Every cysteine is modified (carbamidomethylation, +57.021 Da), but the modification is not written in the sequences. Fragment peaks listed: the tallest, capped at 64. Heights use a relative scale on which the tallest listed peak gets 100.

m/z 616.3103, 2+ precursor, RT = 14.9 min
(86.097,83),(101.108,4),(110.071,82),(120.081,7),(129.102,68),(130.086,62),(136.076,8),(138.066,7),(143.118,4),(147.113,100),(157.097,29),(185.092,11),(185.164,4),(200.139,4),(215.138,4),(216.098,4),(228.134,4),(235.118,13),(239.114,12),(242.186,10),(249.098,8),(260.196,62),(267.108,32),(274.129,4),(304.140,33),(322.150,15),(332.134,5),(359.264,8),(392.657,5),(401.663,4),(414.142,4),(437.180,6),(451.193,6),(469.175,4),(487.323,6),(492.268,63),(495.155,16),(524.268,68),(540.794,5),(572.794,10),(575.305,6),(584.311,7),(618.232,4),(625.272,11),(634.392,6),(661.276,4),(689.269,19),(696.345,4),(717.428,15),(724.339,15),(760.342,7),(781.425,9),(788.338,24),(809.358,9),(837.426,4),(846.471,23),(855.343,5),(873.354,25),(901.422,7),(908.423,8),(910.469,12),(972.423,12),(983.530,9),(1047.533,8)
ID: SPHEM[Oxidation]FGAVLK
Conf.: confident
Mods: oxidation on M5
Calculated monoisotopic mass: 1230.6067 Da
Error: -0.5 ppm
Matched intensity: 85%
Protein match: Hydrogenase, Fe-only (Cthe_0342, A3DCA1)
Position in protein: 324-334
Organism: Acetivibrio thermocellus
Measured neutral mass: 1230.606 Da
Fragment ions:
  147.113 y1
  86.097 Imm-L/I
  110.071 Imm-H
  524.268 y9^2
  129.102 y1-H2O
  492.268 y9-CH4SO^2
  260.196 y2
  130.086 y1-NH3
  304.140 b3-H2O
  267.108 int(HE)
  157.097 a2
  873.354 b8
  846.471 y8-CH4SO
  322.150 b3
  717.428 y7-CH4SO
  235.118 int(PH)
  972.423 b9
  239.114 int(HE-CO)
  910.469 y8
  185.092 b2
  572.794 y10^2
  242.186 y2-H2O
  983.530 y9-CH4SO
  781.425 y7
  809.358 b8-CH4SO
  249.098 int(HE-H2O)
  908.423 b9-CH4SO
  359.264 y3
  1047.533 y9
  120.081 Imm-F
  584.311 parent-CH4SO^2
  487.323 y5
  437.180 b8^2
  634.392 y6
  451.193 b4
  540.794 y10-CH4SO^2
  855.343 b8-H2O
  392.657 b7-H2O^2
  101.108 Imm-K
  228.134 int(GAV)
  414.142 int(HEM[Oxidation])
  401.663 b7^2

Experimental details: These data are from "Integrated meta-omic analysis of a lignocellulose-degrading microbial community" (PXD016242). Protease for the digest: trypsin. The mass spectrometer used was Q Exactive, with HCD as the fragmentation method.